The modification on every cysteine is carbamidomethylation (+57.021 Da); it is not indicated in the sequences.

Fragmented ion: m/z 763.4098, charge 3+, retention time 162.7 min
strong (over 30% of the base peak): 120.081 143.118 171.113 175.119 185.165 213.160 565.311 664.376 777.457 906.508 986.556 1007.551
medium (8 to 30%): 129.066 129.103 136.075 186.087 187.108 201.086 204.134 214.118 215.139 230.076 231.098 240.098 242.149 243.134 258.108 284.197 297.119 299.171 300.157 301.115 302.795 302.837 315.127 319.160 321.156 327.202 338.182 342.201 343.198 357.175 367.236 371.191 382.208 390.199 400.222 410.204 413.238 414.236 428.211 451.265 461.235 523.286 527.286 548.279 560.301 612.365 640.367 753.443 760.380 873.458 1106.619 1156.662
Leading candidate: LVEQGLIEANDVTELVNLYR - near certain, 99%
Calculated mass: 2287.2060 Da
Precursor error: +0.7 ppm
Cleavages seen: 14 of 19
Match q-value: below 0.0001
Source protein: 2-oxoglutarate dehydrogenase E1 component (sucA, B4ESQ9)
Taxon: Proteus mirabilis
Order not fixed by the main ion series: L1-V2, Q4-G5, E8-D11
Fragment assignments: 1007.551 y8, 664.376 y5, 777.457 y6, 185.165 a2, 565.311 y4, 175.119 y1, 906.508 y7, 213.160 b2, 297.119 internal-EQG-H2O, 136.075 imm(Y), 338.182 y2, 243.134 internal-IE, 231.098 internal-TE, 284.197 internal-GLI, 321.156 y2-NH3, 640.367 b6, 258.108 internal-EQ, 214.118 internal-VN, 451.265 y3, 413.238 internal-GLIE, 299.171 internal-QGL, 240.098 internal-EQ-H2O, 215.139 internal-IE-CO, 753.443 b7, 327.202 internal-LVN, 1106.619 y9, 342.201 b3, 186.087 internal-QG, 201.086 internal-EA, 230.076 internal-ND, 315.127 internal-EQG, 301.115 internal-AND, 357.175 internal-VEQ, 527.286 b5, 548.279 y4-NH3
Probable co-eluting peptide: VAAEGIILAEVAADGK (2+, m/z 763.92): 171.113 b2, 204.134 y2, 242.149 b3, 319.160 y3, 371.191 b4, 390.199 y4, 428.211 b5, 461.235 y5, 560.301 y6, 760.380 y8, 986.556 y10, 1156.662 y12

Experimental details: The study's record names Candida albicans and Proteus mirabilis HI4320. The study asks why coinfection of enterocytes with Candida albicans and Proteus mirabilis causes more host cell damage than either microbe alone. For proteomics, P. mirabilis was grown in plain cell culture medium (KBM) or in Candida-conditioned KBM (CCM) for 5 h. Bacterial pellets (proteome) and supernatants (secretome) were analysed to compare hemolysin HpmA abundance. Experimental condition: strain: HI4320; medium: KBM cell culture medium; treatment: none (unconditioned medium); time: 5 h. Protein cleavage by trypsin. The instrument used was Q Exactive HF.